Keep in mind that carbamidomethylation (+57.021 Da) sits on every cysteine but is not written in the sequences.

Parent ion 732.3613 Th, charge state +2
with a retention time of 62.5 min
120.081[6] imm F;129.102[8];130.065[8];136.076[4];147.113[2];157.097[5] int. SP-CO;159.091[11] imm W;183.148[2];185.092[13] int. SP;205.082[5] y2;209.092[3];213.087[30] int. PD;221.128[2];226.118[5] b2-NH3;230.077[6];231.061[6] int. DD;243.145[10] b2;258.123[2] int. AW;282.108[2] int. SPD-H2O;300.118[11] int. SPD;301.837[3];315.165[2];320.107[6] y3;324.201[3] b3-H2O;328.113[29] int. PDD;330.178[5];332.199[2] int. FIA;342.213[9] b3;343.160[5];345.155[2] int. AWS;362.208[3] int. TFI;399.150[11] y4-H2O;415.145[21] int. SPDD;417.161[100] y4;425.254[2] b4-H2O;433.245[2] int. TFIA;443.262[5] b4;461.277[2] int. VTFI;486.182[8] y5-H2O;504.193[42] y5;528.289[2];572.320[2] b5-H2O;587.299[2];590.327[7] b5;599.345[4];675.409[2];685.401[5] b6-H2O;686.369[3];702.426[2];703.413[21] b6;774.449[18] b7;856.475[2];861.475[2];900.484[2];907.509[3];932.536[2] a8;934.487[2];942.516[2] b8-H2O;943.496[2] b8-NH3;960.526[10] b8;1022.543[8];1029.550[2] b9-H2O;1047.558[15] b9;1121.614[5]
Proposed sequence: NKVTFIAWSPDDA
Conf.: 99%
Theoretical neutral mass: 1462.7092 Da
Precursor error: -0.8 ppm
Species: Sordaria macrospora
Precursor neutral mass: 1462.708 Da
Residues the ladder does not order: N1-K2, D12-A13

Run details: Taxonomy: Sordaria macrospora. The sample: strain: R19027 (wild type); genotype: wild type; genome: PRJNA391581; material: mycelium; time: 7 days; medium: BMM liquid medium; method: trypsin digestion, pH 8. The enzyme used for digestion was trypsin.